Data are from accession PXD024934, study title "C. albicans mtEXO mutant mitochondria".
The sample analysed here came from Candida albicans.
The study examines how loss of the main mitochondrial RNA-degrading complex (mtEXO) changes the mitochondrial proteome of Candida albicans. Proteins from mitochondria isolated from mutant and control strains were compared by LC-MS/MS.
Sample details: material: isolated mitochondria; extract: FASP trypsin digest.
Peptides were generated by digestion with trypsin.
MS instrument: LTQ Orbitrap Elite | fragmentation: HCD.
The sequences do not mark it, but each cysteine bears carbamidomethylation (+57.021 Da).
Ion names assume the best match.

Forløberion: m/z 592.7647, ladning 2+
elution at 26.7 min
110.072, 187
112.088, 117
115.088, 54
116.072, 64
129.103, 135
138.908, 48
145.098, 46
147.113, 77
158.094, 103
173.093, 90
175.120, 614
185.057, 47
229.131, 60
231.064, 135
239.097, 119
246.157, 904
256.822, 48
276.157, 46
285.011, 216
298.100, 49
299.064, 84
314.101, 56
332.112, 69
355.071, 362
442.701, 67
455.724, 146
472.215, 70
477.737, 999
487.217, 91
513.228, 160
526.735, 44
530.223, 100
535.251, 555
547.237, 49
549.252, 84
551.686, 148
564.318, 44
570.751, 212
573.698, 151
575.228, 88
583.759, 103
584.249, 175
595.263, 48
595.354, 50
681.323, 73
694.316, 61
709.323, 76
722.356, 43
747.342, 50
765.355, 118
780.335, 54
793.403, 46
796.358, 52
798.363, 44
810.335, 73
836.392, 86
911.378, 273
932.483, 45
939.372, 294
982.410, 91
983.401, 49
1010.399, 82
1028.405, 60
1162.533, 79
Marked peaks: 175.120 -> y1 +R, 246.157 -> y2 +A, 477.737 -> y9^2+, 535.251 -> y10^2+ +D, 231.064 -> b2 +DD, 332.112 -> b3 +T, 939.372 -> b9, 158.094 -> y1-17, 229.131 -> y2-17, 694.316 -> y6-17, 765.355 -> y7-17, 836.392 -> y8-17, 526.735 -> y10-17^2+, 314.101 -> b3-18, 911.378 -> a9, 583.759 -> precursor-18^2+, 584.249 -> precursor-17^2+, 145.098 -> int(TA-28), 173.093 -> int(TA), 112.088 -> imm. R-17
Proposed peptide: DDTAATVNEAR with a sodium ion in place of a proton (+21.982 Da); the site is not settled (strong)
Measured neutral mass: 1183.515 Da